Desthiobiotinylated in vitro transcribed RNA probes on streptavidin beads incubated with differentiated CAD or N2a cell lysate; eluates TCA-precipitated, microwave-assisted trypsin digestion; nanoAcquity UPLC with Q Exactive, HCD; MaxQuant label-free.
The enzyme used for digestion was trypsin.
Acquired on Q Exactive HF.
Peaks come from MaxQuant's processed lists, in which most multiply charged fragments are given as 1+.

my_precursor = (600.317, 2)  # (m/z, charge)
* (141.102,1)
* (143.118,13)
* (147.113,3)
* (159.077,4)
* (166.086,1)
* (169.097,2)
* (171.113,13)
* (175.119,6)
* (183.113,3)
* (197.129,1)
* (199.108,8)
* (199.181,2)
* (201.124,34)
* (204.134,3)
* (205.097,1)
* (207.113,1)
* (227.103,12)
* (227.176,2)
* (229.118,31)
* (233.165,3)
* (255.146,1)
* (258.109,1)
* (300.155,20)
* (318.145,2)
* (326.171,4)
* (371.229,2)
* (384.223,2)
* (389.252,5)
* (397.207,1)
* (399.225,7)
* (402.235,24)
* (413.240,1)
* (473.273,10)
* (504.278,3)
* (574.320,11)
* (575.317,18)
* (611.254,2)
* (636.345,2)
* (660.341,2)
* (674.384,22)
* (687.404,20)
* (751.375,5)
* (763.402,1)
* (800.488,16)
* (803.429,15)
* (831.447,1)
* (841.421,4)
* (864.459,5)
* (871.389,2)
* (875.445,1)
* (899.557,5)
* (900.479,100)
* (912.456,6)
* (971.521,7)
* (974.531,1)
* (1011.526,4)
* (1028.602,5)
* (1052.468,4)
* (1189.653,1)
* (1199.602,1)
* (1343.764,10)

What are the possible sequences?
DLAPEVADTLR (confident)

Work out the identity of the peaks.
mz,ion
900.479,y_8
201.124,a_2
229.118,b_2
674.384,y_6
300.155,b_3
575.317,y_5
803.429,y_7
143.118,int(VA-28)
171.113,int(VA)
227.103,int(PE)
199.108,int(PE-28)
971.521,y_9
175.119,y_1
389.252,y_3
326.171,int(PEV)
504.278,y_4
169.097,int(AP)
141.102,int(AP-28)
397.207,b_4

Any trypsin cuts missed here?
There are none.